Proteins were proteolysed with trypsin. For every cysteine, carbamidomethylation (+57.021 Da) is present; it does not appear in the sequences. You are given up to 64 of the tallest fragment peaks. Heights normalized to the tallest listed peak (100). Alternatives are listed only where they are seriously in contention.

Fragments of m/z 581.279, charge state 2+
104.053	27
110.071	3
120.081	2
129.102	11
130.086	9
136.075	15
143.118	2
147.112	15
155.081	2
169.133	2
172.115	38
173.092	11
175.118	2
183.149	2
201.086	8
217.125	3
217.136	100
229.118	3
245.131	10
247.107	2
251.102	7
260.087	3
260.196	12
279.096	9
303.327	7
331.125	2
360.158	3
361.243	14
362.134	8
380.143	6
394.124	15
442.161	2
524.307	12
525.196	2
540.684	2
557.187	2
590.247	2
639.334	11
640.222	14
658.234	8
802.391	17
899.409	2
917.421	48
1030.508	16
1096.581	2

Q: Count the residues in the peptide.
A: The peptide has 9 residues.

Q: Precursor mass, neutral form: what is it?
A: M = (m/z − 1.00728) × 2 = 1160.543 Da.

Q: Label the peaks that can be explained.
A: 147.112 y1 +K, 260.196 y2 +I, 361.243 y3 +T, 524.307 y4 +Y, 639.334 y5 +D, 802.391 y6 +Y, 917.421 y7 +D, 1030.508 y8 +L, 245.131 b2 +ML, 360.158 b3 +D, 129.102 y1-H2O, 130.086 y1-NH3, 899.409 y7-H2O, 217.136 a2, 229.118 internal LD, 251.102 internal DY-CO, 279.096 internal DY, 362.134 internal DYT-H2O, 380.143 internal DYT, 394.124 internal DYD, 442.161 internal YDY, 557.187 internal DYDY, 104.053 M immonium, 136.075 Y immonium

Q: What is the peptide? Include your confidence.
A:
1) MLDYDYTIK 0.99

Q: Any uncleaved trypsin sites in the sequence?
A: No.

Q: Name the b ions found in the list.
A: b2 and b3.

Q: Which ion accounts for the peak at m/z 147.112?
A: The peak at m/z 147.112 is the ion y1, which here means the last residue (K), charge 1+.